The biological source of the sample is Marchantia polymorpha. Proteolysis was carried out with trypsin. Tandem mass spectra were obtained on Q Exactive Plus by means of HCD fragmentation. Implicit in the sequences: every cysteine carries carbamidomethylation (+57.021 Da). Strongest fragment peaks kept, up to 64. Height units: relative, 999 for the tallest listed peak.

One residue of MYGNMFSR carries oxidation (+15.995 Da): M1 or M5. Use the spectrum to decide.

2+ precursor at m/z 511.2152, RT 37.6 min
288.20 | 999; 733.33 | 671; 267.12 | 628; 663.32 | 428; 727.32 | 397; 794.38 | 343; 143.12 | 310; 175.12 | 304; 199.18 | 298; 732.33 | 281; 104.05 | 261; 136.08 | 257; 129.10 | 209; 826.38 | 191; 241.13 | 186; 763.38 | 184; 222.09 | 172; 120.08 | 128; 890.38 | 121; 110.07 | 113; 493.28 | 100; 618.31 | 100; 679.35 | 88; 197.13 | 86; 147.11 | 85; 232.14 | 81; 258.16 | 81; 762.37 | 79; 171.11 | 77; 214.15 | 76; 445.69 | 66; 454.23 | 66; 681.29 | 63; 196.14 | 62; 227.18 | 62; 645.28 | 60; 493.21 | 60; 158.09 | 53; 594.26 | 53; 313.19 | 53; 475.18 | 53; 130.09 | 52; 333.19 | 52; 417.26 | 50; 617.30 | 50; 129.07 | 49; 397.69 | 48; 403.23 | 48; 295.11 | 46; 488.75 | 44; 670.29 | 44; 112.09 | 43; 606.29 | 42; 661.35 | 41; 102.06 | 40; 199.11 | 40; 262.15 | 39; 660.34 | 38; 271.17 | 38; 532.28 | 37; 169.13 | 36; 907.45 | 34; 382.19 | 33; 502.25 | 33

The evidence from y7 2+ at 445.69, y6 at 727.32 and y7 at 890.38 fits M5 and not M1. M5 carries the modification: MYGNM[Oxidation]FSR.

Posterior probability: 99%
Interpreted peaks: immonium M = 104.05, immonium R-NH3 = 112.09, immonium F = 120.08, immonium Y = 136.08, y1-NH3 = 158.09, y1 = 175.12, y2 = 262.15, a2 = 267.12, b2 = 295.11, y7 2+ = 445.69, y6-CH4SO = 663.32, y5 = 670.29, y6 = 727.32, y7-CH4SO = 826.38, y7 = 890.38